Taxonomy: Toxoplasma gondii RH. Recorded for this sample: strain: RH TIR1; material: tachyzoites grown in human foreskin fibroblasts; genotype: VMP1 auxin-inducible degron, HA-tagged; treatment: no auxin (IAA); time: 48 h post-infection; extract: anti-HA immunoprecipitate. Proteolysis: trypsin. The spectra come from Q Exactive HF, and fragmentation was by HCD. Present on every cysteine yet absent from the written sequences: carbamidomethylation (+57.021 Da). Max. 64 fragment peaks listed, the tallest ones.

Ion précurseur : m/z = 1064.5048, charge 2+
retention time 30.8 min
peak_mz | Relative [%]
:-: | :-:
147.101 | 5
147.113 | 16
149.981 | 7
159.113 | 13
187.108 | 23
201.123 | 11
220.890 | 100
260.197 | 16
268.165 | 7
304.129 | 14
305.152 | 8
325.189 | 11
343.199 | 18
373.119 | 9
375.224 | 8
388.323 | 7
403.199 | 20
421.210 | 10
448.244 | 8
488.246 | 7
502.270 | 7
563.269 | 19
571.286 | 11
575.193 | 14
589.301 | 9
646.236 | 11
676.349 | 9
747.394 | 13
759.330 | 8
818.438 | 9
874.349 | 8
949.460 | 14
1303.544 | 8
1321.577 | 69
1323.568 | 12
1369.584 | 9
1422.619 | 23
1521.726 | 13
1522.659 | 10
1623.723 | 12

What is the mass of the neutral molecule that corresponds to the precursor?
The m/z less the proton mass (1.00728), all multiplied by 2, is 2126.995 Da.

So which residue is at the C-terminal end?
K, that is, lysine.

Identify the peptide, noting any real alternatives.
1) SVVGYTVTPCDMAAIDETAK	99%

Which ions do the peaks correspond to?
y(1) at 147.113, a(2) at 159.113, b(2) at 187.108, y(2)-NH3 at 201.123, b(3)-H2O at 268.165, b(4)-H2O at 325.189, b(4) at 343.199, int. PCD at 373.119, int. VGYT at 421.210, y(4) at 448.244, b(5)-H2O at 488.246, y(5) at 563.269, int. PCDMA at 575.193, b(6)-H2O at 589.301, int. PCDMAA at 646.236, y(6) at 676.349, y(7) at 747.394, y(8) at 818.438, y(9) at 949.460, y(12)-H2O at 1303.544, y(12) at 1321.577, y(13) at 1422.619

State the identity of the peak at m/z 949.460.
It is y(9) at m/z 949.460: the last 9 residues (MAAIDETAK), charge 1+.